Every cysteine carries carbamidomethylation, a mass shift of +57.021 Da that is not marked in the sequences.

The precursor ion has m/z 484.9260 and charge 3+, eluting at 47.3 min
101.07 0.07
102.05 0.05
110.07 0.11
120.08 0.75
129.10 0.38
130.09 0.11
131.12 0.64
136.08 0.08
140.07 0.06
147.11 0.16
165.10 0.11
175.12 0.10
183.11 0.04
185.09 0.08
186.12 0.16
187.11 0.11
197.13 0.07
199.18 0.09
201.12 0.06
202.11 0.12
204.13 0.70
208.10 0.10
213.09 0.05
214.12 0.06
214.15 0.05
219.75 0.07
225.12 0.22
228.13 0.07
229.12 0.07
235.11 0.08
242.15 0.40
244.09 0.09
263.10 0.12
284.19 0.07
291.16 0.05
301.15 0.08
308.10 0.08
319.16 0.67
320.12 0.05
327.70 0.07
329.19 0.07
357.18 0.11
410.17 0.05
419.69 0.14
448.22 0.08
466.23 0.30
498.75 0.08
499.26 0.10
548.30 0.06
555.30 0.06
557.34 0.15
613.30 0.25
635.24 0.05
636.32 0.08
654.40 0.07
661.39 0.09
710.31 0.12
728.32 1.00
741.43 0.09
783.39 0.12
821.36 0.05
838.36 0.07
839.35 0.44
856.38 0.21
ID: ETLINVFHAHSGK
Confidence: confident, 99%
Modifications: none; Error: +2.8 ppm; Source protein: Protein S100-A1 (S100A1, P23297); Residues: 10-22; Organism: Homo sapiens; Cleavage: one end was not made by the enzyme
Fragment annotation: 102.05 [a1]; 110.07 [imm(H)]; 120.08 [imm(F)]; 129.10 [y1-H2O]; 130.09 [y1-NH3]; 147.11 [y1]; 186.12 [y2-H2O]; 187.11 [y2-NH3]; 204.13 [y2]; 213.09 [b2-H2O]; 291.16 [y3]; 498.75 [y9++]; 499.26 [y5]; 555.30 [y10++]; 636.32 [y6]; 783.39 [y7]

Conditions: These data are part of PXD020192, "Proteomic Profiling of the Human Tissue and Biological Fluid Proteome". Sample origin: Homo sapiens. Recorded for this sample: material: medulla oblongata; clinical group: normal. Protein cleavage by trypsin. Instrument and fragmentation method: Q Exactive HF, HCD.